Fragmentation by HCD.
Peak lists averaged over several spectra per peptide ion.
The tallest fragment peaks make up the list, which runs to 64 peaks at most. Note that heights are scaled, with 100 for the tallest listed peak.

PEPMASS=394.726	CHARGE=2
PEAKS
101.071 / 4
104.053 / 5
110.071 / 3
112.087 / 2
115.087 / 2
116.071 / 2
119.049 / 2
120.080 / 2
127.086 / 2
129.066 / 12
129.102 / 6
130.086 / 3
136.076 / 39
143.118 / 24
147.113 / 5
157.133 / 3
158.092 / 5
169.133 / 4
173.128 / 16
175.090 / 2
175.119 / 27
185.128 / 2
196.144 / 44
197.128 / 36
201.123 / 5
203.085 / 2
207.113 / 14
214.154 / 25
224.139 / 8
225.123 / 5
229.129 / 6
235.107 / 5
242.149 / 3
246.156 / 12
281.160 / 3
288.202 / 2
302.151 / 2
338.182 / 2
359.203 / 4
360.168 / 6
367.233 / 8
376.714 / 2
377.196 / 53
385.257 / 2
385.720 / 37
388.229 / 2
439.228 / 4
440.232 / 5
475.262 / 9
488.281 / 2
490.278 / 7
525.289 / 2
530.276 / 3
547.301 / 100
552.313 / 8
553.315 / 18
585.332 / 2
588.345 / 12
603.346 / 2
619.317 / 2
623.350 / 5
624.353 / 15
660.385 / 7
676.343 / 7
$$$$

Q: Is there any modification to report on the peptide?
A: No, nothing to report.

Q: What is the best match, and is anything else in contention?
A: QIGIMAR, near certain

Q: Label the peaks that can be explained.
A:
y1 +R 175.12
y2 +A 246.16
y3 +M 377.20
y4 +I 490.28
y5 +G 547.30
y6 +I 660.39
b2 +QI 242.15
y1-NH3 158.09
y2-NH3 229.13
y3-NH3 360.17
y5-NH3 530.28
b2-H2O 224.14
b2-NH3 225.12
b3-H2O 281.16
b5-H2O 525.29
a1 101.07
a2 214.15
parent-H2O++ 385.72
internal MA-CO 175.09
internal MA 203.09
internal GIM 302.15
imm M 104.05
imm R-NH3 112.09

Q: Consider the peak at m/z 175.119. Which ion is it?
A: The identity of the m/z 175.119 peak is y1: the last residue (R), charge 1+.